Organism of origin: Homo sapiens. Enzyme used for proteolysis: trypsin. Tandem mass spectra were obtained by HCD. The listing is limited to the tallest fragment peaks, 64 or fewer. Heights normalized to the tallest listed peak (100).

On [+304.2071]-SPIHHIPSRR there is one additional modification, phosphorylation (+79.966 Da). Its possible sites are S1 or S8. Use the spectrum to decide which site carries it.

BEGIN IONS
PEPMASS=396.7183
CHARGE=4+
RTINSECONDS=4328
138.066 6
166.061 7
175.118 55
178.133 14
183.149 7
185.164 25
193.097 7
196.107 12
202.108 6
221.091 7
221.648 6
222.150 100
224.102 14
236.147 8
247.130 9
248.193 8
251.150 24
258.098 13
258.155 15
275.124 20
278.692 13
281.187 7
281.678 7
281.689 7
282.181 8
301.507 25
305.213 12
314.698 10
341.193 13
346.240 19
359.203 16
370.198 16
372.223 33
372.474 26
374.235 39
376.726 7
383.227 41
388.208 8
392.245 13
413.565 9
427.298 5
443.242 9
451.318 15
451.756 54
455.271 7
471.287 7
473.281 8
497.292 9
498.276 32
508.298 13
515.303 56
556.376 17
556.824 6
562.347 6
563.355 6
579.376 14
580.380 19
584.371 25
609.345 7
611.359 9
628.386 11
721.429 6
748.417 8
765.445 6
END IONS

Judged by y6²⁺ at 383.227, y7²⁺ at 451.756 and y4 at 515.303, the fit is to S1 and not to S8. S1 carries the modification: [+304.2071]-S[+79.9663]PIHHIPSRR.

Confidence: almost certain
Peak labels:
y1 175.118
int HH-CO 247.130
int IH 251.150
y4²⁺ 258.155
int HH 275.124
y7³⁺ 301.507
cleaved tag 305.213
y5²⁺ 314.698
int PSR 341.193
precursor-H3PO4⁴⁺ 372.223
precursor-H3PO4⁴⁺ M+1 372.474
y6²⁺ 383.227
int IHH 388.208
y7-NH3²⁺ 443.242
y7²⁺ 451.756
b2-H3PO4 471.287
y4-H2O 497.292
y4-NH3 498.276
y8²⁺ 508.298
y4 515.303
y9²⁺ 556.824
b3-H3PO4 584.371
y5-NH3 611.359
y5 628.386
b4-H3PO4 721.429
y6-NH3 748.417
y6 765.445